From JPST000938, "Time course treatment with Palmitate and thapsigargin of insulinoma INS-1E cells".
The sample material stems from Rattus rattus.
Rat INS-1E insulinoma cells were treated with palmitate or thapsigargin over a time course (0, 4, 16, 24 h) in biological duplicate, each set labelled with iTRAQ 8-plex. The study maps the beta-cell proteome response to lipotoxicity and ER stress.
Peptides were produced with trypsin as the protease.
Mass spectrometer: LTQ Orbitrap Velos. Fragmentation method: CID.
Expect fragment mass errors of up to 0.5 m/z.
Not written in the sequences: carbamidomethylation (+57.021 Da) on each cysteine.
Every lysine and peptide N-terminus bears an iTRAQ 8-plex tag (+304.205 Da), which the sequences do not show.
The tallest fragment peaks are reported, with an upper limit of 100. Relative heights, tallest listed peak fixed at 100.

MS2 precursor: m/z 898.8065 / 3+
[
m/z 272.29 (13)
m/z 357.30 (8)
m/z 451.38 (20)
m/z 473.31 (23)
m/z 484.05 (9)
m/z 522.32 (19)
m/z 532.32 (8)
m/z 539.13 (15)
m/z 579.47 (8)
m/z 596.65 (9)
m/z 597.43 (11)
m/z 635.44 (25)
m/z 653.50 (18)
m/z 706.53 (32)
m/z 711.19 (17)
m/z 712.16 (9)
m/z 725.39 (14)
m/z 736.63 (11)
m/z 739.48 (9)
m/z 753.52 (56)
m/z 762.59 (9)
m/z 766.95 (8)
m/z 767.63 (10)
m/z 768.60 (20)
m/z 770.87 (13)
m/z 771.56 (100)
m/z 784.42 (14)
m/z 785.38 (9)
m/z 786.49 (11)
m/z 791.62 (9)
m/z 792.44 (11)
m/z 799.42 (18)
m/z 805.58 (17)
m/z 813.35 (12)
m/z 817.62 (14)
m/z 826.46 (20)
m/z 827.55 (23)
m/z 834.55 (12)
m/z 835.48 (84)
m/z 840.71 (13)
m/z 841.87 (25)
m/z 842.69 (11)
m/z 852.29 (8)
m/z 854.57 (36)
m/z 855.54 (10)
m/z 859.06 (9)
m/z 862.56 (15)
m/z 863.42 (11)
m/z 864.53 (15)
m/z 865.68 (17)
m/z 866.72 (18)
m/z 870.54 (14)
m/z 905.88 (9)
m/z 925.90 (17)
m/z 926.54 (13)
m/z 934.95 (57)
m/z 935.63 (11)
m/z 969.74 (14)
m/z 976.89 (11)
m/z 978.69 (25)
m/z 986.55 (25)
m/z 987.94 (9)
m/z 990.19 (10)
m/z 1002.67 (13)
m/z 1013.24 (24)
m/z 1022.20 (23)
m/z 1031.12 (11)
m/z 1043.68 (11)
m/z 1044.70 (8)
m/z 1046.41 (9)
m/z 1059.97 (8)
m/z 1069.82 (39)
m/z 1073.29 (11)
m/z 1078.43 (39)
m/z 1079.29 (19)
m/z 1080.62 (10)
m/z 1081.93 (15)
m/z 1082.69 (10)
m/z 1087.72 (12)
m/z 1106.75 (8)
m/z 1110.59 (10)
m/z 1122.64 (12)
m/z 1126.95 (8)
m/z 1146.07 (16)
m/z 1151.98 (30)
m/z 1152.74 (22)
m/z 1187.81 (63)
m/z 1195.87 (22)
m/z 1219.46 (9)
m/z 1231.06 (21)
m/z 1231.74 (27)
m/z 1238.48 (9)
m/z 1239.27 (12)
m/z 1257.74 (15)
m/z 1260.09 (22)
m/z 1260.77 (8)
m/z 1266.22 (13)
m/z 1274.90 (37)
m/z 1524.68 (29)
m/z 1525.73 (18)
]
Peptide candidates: {"NIVEKIDFDSVSSIM(ox)ASSQ": 0.99}
Formula: C102[13C]14H192N28[15N]2O40S; Monoisotopic mass: 2693.4043 Da; Error: -2.5 ppm; Cleavages seen: 10 of 18; From protein: Eukaryotic translation initiation factor 3, subunit 12 (Predicted), isoform CRA_b (Eif3s12_predicted, A6J9M4); Location: 89-107; Neutral mass: 2693.398 Da; Order not fixed by the main ion series: N1-I2, V3-I6, D9-V11, M15-A16
Ions assigned: 539.13 y5 | 739.48 y7 | 826.46 y8 | 532.32 b2 | 653.50 b6++ | 711.19 b7++ | 784.42 b8++ | 934.95 b11++ | 978.69 b12++ | 1022.20 b13++ | 1078.43 b14++ | 1187.81 b16++ | 1274.90 b18++ | 1069.82 b14-H2O++